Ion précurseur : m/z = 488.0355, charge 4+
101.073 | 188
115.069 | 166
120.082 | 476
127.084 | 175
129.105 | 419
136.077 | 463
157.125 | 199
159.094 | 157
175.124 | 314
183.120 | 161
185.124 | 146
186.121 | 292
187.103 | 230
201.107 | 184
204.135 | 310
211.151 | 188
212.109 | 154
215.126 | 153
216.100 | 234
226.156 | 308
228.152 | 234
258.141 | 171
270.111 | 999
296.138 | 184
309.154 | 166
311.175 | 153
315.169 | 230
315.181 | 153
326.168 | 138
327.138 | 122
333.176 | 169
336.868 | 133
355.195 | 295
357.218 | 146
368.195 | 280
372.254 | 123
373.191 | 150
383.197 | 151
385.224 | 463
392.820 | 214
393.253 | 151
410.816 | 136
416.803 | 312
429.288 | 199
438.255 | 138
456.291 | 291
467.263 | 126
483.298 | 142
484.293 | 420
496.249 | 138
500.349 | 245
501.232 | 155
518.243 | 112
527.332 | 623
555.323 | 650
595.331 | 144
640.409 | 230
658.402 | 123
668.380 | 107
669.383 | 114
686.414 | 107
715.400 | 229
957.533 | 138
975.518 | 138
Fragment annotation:
372.254 y3 +PKK
429.288 y4 +G
715.400 y8
385.224 b3 +RVE
484.293 b4 +V
555.323 b5 +A
483.298 y5-NH3
368.195 b3-NH3
467.263 b4-NH3
357.218 a3
456.291 a4
527.332 a5
What it could be:
#1 RVEVALPGDLALGGTAGPKK, 90%
Modifications: none
Molecular formula: C86H149N25O26
Calculated monoisotopic mass: 1948.1106 Da
Error: +1.2 ppm
Cleavages seen: 6 of 19
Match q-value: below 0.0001
Protein: Biotin-dependent acyl-coenzyme A carboxylase alpha3 subunit (Cgl0700, Q79VI2)
Location: 487-506
Organism: Corynebacterium glutamicum
Neutral mass: 1948.113 Da
Stretches of unproven order: R1-E3, L6-L12, G13-A16, P18-K20

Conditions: The sample comes from Corynebacterium glutamicum ATCC 13032. Cleavage enzyme: trypsin. Acquisition instrument: TripleTOF 6600.